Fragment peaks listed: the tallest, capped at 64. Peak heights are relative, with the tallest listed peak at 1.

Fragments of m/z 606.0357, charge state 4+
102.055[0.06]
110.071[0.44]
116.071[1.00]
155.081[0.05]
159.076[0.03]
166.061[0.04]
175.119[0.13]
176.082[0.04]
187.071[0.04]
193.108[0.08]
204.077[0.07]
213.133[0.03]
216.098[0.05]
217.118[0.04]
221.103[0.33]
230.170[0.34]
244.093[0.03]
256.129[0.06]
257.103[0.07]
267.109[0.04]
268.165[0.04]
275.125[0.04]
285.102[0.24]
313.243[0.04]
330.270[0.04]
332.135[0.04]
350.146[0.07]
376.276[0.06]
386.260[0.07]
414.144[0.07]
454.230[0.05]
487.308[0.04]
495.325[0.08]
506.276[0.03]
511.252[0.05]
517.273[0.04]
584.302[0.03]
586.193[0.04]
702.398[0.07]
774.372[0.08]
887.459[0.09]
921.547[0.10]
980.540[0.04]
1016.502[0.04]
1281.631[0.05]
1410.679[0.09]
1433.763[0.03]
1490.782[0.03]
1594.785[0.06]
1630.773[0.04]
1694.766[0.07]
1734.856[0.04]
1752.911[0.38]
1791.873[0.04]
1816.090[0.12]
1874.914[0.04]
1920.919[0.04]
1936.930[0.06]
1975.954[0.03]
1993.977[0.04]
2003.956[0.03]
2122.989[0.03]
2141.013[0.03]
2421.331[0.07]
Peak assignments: 116.071 (y1); 217.118 (y2); 285.102 (b2); 414.144 (b3); 586.193 (b5); 1694.766 (b13); 256.129 (y3-H2O); 221.103 (b2-CH4SO); 350.146 (b3-CH4SO); 1630.773 (b13-CH4SO); 2141.013 (b19-CH4SO); 257.103 (a2); 244.093 (int. GEG); 268.165 (int. PGL); 454.230 (int. PGLGE); 511.252 (int. PGLGEG); 102.055 (imm(E)); 110.071 (imm(H)); 230.170 (whole tag)
Putative peptide: M[+15.9949]HEGDEGPGHHHK[+229.1629]PGLGEGTP - 80% or MH[+15.9949]EGDEGPGHHHK[+229.1629]PGLGEGTP - 5%
The doubt is over which residue is modified.
Source protein: Protein S100-A9 (S100A9, P06702) | Position in protein: 94-114 | Precursor neutral mass: 2420.114 Da

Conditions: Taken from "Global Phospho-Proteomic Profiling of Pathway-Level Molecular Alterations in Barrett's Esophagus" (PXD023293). This one is from Homo sapiens. Conditions of this sample: material: esophageal biopsy; multiplexed: Barrett's esophagus, paired adjacent normal and non-Barrett's control biopsies. Peptides were produced with trypsin as the protease. Which instrument? Q Exactive HF-X. Processing: isotope clusters collapsed and converted to charge 1; other peaks left as measured.